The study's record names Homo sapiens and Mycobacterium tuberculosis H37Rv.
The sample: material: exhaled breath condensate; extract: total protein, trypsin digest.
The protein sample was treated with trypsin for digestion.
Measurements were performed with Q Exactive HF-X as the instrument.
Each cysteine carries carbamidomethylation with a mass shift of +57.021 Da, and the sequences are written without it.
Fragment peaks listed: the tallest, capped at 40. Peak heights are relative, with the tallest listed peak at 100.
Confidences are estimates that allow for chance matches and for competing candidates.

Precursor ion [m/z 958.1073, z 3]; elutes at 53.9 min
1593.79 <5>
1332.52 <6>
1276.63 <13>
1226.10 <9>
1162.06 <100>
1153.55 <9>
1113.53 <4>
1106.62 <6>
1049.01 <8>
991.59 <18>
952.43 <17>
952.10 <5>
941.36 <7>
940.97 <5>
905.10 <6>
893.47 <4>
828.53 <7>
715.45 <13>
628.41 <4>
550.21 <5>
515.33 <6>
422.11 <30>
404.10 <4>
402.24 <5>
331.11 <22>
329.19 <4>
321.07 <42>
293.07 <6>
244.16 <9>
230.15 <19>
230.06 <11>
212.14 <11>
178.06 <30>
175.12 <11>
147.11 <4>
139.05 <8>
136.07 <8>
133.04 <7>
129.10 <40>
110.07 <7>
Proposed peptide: CCTKPESERMPCTEDYLSLILNR (confidence 99%)
Modified residues: only the fixed ones | Formula: C118H194N34O41S4 | Calculated mass: 2871.3024 Da | Bond coverage: 15 of 22 | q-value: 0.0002 | Taxon: Bos taurus | Measured neutral mass: 2871.300 Da | Order not fixed by the main ion series: S7-E8, R9-M10, P11-E14, L21-N22
Peak assignments: 1162.06 y19(2+), 321.07 b2, 422.11 b3, 230.15 TK internal, 991.59 y8, 952.43 precursor-NH3(3+), 1276.63 y21(2+), 715.45 y6, 175.12 y1, 212.14 TK-H2O internal, 1226.10 y20(2+), 1153.55 y19-NH3(2+), 1049.01 y17(2+), 136.07 Y immonium, 941.36 b15(2+), 133.04 a1, 828.53 y7, 293.07 a2, 1106.62 y9, 515.33 y4, 940.97 y15(2+), 550.21 b4, 952.10 precursor-H2O(3+), 402.24 y3, 1593.79 y13, 628.41 y5, 1113.53 y18(2+), 404.10 b3-H2O